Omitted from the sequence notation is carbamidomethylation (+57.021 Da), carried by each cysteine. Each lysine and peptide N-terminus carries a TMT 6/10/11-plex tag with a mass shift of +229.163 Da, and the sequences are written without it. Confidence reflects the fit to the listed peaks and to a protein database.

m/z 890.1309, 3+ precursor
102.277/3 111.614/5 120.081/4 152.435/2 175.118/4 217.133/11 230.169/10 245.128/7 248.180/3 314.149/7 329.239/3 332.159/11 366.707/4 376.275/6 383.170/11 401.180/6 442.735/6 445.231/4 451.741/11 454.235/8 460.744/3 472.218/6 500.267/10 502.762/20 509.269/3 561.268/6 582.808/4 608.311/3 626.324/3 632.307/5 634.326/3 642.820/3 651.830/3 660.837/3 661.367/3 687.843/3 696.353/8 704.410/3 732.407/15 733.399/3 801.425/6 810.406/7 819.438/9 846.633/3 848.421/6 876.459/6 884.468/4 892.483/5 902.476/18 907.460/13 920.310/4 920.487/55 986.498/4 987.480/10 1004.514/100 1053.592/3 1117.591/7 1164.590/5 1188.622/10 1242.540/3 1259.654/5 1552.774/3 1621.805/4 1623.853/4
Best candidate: VTSSGASTPFSSAAALPPGSYASLGR
Confidence: confident
Modifications: only the fixed ones
Calculated monoisotopic mass: 2667.3707 Da
Error: +0.1 ppm
Share of listed intensity explained: 70%
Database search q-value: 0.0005
Protein match: Cytoplasmic linker associated protein 1 (CLASP1, A0A8V0ZK62)
Position in protein: 614-639
Organism: Gallus gallus
Observed mass: 2667.371 Da
Stretches of unproven order: T2-G5, P9-F10, S11-A13, G19-G25
Annotated peaks:
- 175.118: y1
- 810.406: y8
- 907.460: y9
- 454.235: y9^2+
- 1004.514: y10
- 502.762: y10^2+
- 1117.591: y11
- 1188.622: y12
- 1259.654: y13
- 329.239: b1
- 661.367: b5
- 732.407: b6
- 819.438: b7
- 920.487: b8
- 1164.590: b10
- 445.231: y9-18^2+
- 986.498: y10-18
- 987.480: y10-17
- 801.425: b7-18
- 902.476: b8-18
- 704.410: a6
- 884.468: p-17^3+
- 217.133: int. PF-28
- 245.128: int. PF
- 314.149: int. PFS-18
- 332.159: int. PFS
- 561.268: int. PFSSAA
- 120.081: imm(F)
- 230.169: tag ion

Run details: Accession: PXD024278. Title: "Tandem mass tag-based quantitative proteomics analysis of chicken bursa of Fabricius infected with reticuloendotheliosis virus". The sample derives from Gallus gallus. Recorded for this sample: strain: specific-pathogen-free chicken; material: bursa of Fabricius; fraction: 8. The proteins underwent trypsin digestion. Fragment spectra were generated by HCD and measured on Q Exactive Plus.